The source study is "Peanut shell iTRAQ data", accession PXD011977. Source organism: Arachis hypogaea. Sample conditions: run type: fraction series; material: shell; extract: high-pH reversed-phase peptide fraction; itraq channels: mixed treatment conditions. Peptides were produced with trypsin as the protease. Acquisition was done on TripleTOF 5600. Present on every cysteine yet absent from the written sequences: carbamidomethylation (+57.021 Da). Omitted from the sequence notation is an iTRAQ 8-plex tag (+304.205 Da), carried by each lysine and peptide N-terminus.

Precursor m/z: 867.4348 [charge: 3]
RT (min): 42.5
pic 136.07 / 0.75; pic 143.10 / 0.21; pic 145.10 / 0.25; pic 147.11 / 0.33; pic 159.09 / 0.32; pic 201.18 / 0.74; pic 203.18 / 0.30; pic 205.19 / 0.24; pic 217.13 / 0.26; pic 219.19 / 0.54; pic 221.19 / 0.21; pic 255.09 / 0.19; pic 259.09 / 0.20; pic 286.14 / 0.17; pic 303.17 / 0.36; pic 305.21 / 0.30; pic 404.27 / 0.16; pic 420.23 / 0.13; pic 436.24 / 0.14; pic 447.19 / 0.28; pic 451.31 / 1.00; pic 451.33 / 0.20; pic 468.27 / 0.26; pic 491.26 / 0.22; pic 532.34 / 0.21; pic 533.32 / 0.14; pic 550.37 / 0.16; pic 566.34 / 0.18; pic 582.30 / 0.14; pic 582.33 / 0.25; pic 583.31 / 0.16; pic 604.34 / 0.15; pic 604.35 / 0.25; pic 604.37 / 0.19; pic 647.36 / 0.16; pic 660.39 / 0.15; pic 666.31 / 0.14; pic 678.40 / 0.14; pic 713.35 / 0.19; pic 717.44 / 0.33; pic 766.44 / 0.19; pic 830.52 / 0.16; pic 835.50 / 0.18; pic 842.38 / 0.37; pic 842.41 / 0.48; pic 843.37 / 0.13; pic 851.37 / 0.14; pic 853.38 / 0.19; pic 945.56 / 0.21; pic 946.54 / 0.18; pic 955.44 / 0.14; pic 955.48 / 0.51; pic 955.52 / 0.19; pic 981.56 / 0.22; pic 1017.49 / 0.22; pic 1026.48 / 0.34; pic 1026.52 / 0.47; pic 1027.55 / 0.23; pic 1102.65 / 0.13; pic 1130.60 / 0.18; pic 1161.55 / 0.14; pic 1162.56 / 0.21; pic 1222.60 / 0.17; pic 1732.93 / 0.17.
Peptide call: YNMELAPFSDFNTSLDK [high, 99%]
PTMs: only the fixed ones; Precursor mass error: -10.1 ppm; Bonds covered: 10 of 16; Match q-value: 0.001; Precursor neutral mass: 2599.283 Da
Assigned peaks: y1 (451.31), immonium Y (136.07), b5 (955.48), b4 (842.41), b6 (1026.52), b1 (468.27), b2 (582.33), y6 (981.56), b3 (713.35), y4 (766.44), y2 (566.34)